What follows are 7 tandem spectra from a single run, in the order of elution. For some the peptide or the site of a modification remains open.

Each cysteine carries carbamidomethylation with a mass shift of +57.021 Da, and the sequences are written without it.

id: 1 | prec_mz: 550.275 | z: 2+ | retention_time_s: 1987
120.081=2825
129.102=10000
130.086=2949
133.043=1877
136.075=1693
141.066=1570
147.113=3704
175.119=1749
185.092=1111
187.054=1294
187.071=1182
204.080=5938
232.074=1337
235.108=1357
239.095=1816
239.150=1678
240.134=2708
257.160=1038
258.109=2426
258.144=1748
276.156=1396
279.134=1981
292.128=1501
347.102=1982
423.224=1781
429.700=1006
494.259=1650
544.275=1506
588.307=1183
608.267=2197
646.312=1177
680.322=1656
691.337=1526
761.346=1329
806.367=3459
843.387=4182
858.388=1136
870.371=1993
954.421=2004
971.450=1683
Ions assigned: no ion series assigned
Match: unidentified

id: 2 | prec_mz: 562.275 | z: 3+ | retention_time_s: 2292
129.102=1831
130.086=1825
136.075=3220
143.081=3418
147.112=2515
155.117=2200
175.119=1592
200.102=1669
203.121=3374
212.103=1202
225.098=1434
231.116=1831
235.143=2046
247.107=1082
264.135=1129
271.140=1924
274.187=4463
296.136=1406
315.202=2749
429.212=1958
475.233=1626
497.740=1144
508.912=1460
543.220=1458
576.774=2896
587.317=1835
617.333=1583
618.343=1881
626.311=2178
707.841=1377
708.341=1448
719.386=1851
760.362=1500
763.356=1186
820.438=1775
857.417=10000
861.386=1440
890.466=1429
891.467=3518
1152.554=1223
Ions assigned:
| m/z | ion |
|---|---|
| 129.102 | y1-H2O+ |
| 130.086 | y1-NH3+ |
| 136.075 | immonium Y |
| 143.081 | b2+ |
| 147.112 | y1+ |
| 200.102 | int. AQ |
| 225.098 | int. AH[+15.9949] |
| 271.140 | b3+ |
| 296.136 | int. AAH[+15.9949] |
| 315.202 | y3+ |
| 429.212 | y8++ |
| 475.233 | y4+ |
| 543.220 | int. PGEVC |
| 576.774 | y11++ |
| 626.311 | y12++ |
| 707.841 | y13++ |
| 708.341 | y13++ 13C |
| 760.362 | y7+ |
| 763.356 | y14-NH3++ |
| 857.417 | y8+ |
| 1152.554 | y11+ |
Match: AAQYVAAH[+15.9949]PGEVCPAK [0.35]

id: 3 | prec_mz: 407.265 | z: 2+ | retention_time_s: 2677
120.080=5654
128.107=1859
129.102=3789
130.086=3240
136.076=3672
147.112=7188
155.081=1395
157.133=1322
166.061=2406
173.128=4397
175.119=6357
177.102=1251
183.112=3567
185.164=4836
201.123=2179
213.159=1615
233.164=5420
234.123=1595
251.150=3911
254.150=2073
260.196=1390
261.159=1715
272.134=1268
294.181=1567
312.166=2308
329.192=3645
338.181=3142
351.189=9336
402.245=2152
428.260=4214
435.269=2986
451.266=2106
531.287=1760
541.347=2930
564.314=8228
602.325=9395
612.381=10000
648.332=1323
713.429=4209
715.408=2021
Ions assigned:
| m/z | ion |
|---|---|
| 175.119 | y1+ |
| 254.150 | b3-H2O+ |
| 428.260 | b4+ |
| 541.347 | b5+ |
Match: IGTRIPR at M+1 [0.30]

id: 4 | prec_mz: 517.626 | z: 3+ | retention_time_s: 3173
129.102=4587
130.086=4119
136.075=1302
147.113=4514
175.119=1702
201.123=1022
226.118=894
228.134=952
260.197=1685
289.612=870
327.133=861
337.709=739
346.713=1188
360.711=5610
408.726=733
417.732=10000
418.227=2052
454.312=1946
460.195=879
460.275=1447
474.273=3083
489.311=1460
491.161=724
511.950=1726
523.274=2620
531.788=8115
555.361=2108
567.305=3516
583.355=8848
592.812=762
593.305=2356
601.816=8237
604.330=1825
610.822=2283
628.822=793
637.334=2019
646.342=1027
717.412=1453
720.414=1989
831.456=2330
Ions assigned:
| m/z | ion |
|---|---|
| 129.102 | y1-H2O+ |
| 130.086 | y1-NH3+ |
| 147.113 | y1+ |
| 201.123 | y4-NH3++ |
| 228.134 | int. NL |
| 260.197 | y2+ |
| 360.711 | b6++ |
| 408.726 | b7-H2O++ |
| 417.732 | b7++ |
| 454.312 | b4+ |
| 474.273 | b8++ |
| 511.950 | precursor-NH3+++ |
| 523.274 | b9-NH3++ |
| 531.788 | b9++ |
| 555.361 | a5+ |
| 567.305 | b10++ |
| 583.355 | b5+ |
| 601.816 | b11-H2O++ |
| 604.330 | y6+ |
| 610.822 | b11++ |
| 637.334 | b12-H2O++ |
| 646.342 | b12++ |
| 717.412 | y7+ |
| 720.414 | b6+ |
| 831.456 | y8+ |
Match: R[+14.0157]LLGEHNLDASAIK [0.65] or RLLGE[+14.0157]HNLDASAIK [0.20]
The site of the modification is ambiguous.

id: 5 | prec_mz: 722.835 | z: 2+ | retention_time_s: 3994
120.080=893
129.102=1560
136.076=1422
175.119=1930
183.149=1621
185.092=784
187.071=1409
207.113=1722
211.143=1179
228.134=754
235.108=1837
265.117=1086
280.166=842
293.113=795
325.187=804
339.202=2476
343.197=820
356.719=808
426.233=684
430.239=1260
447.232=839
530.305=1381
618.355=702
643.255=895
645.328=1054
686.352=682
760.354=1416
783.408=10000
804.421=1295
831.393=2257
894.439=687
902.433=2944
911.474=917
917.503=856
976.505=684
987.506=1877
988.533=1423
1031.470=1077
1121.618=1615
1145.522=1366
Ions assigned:
| m/z | ion |
|---|---|
| 175.119 | y1+ |
| 187.071 | b2+ |
| 530.305 | y4+ |
| 645.328 | y5+ |
| 760.354 | y6+ |
| 831.393 | y7+ |
| 902.433 | y8+ |
| 1031.470 | y9+ |
| 1145.522 | y10+ |
Match: DALNQ[+0.9840]AADDLNQR [0.90] or DALN[+0.9840]QAADDLNQR [0.05]
The site of the modification is ambiguous.
Bonds covered: 9 of 12
Residues whose order the peaks leave open: D1-A2, L10-Q12

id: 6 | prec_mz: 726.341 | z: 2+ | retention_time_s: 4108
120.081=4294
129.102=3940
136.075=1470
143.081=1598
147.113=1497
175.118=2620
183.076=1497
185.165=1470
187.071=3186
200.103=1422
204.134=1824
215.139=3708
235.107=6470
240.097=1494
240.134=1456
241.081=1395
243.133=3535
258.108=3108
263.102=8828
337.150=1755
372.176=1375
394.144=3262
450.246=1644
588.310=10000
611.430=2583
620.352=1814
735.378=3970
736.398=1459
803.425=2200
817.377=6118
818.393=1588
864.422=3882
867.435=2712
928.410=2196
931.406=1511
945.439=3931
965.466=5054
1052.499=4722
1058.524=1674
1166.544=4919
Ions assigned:
| m/z | ion |
|---|---|
| 120.081 | immonium F |
| 175.118 | y1+ |
| 187.071 | b2+ |
| 450.246 | y3+ |
| 620.352 | y5+ |
| 735.378 | y6+ |
| 864.422 | y7+ |
| 965.466 | y8+ |
| 1052.499 | y9+ |
| 1166.544 | y10+ |
Match: EGVNSTES[+27.9949]GLQFR [0.90]
Bonds covered: 9 of 12
Residues whose order the peaks leave open: E1-G2, G9-L10, Q11-F12

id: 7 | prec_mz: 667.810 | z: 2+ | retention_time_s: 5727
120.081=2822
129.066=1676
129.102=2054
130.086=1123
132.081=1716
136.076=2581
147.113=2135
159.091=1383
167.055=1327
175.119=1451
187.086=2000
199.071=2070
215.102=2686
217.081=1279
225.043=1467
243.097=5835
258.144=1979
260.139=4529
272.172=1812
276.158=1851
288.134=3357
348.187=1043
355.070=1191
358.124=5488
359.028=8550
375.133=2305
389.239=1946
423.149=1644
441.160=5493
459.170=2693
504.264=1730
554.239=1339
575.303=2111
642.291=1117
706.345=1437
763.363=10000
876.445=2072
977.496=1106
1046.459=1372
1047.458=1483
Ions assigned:
| m/z | ion |
|---|---|
| 129.102 | y1-H2O+ |
| 130.086 | y1-NH3+ |
| 147.113 | y1+ |
| 199.071 | int. DT-H2O |
| 215.102 | a2+ |
| 217.081 | int. DT |
| 243.097 | b2+ |
| 258.144 | y2-H2O+ |
| 276.158 | y2+ |
| 358.124 | b3+ |
| 375.133 | int. GMAD |
| 389.239 | y3+ |
| 441.160 | b4-H2O+ |
| 459.170 | b4+ |
| 504.264 | y4+ |
| 575.303 | y5+ |
| 706.345 | y6+ |
| 763.363 | y7+ |
| 876.445 | y8+ |
| 977.496 | y9+ |
Match: [+27.9949]-DVDTLGMADIEK [0.90]
Bonds covered: 10 of 11
Residues whose order the peaks leave open: D1-V2

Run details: enzyme=trypsin. Which instrument and fragmentation? Q Exactive and HCD.